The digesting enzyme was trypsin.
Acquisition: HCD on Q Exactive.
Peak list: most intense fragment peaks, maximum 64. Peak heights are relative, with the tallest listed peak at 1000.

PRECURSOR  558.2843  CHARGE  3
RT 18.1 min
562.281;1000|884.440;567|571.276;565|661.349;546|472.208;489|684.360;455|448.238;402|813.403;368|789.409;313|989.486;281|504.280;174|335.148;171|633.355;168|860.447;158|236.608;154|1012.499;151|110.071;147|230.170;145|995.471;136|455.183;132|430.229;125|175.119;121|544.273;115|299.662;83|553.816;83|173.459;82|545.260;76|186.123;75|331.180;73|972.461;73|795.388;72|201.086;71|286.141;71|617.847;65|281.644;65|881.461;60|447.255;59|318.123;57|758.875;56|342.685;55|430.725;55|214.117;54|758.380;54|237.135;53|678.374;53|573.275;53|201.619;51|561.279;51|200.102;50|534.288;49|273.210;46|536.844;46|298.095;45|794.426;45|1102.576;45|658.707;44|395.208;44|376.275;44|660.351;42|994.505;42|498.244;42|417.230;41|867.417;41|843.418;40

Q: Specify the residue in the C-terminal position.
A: Arginine (R).

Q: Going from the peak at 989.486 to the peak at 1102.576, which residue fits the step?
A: The gap comes to 113.090. The residue that fits is leucine or isoleucine (L/I), residue mass 113.084.

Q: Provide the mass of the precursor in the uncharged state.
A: Multiplying (m/z − 1.00728) by 3 gives a neutral mass of 1671.831 Da.

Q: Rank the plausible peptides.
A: (+229.16)-W(+31.99)NVQAEIVHC(+57.02)R
Conf.: 90%

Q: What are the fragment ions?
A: 110.071 (immonium H); 175.119 (y1); 186.123 (int NV-CO); 200.102 (int QA); 201.086 (int AE); 214.117 (int NV); 230.170 (whole tag); 236.608 (y3²⁺); 237.135 (int VH); 286.141 (y4²⁺); 298.095 (int HC(+57.02)); 318.123 (y2-NH3); 335.148 (y2); 342.685 (y5²⁺); 448.238 (b1); 455.183 (y3-NH3); 472.208 (y3); 498.244 (y8-NH3²⁺); 534.288 (a2); 544.273 (b2-H2O); 545.260 (b2-NH3); 562.281 (b2); 571.276 (y4); 633.355 (a3); 661.349 (b3); 684.360 (y5); 789.409 (b4); 795.388 (y6-H2O); 813.403 (y6); 843.418 (b5-NH3); 860.447 (b5); 867.417 (y7-NH3); 884.440 (y7); 972.461 (b6-NH3); 989.486 (b6); 995.471 (y8-NH3); 1012.499 (y8); 1102.576 (b7)

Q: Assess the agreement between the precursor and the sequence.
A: m/z calculated: 558.2857. Resulting error: -2.6 ppm.